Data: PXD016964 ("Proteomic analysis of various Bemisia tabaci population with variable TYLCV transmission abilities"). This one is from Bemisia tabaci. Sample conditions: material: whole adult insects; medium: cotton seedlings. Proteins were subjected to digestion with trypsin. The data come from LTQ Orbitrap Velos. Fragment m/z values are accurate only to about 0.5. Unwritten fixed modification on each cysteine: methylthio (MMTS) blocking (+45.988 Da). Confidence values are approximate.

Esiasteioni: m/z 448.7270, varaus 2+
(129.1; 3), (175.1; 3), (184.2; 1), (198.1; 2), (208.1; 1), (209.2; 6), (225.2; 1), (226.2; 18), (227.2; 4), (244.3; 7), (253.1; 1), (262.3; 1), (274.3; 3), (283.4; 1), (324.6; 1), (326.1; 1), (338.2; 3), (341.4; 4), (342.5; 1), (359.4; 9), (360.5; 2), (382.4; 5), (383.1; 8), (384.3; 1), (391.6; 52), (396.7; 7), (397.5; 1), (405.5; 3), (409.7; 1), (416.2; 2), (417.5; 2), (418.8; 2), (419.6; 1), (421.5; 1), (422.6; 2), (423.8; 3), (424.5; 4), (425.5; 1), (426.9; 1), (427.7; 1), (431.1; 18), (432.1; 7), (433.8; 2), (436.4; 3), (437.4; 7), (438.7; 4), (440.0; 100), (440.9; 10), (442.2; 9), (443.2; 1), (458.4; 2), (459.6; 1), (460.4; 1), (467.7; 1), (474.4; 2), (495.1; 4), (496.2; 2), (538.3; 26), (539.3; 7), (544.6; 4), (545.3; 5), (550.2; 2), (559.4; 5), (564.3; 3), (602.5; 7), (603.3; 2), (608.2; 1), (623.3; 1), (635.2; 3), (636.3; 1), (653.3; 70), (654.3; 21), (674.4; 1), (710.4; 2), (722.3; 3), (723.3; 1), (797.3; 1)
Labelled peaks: y1 at 175.1; y2 at 274.3; y3 at 437.4; y4 at 538.3; y5 at 653.3; y6²⁺ at 391.6; b2 at 244.3; b3 at 359.4; b6 at 722.3; b2-H2O at 226.2; b4-H2O at 442.2; prec-H2O²⁺ at 440.0; b3 13C at 360.5; b4-H2O 13C at 443.2; y4 13C at 539.3; y5 13C at 654.3; b6 13C at 723.3
Best candidate: DKDTYVR (confidence 0.99)
Error: -0.6 ppm; Explained intensity: 65%; Backbone bonds with an ion: 6 of 6; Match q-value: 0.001; Organism: Bemisia tabaci; Order not fixed by the main ion series: none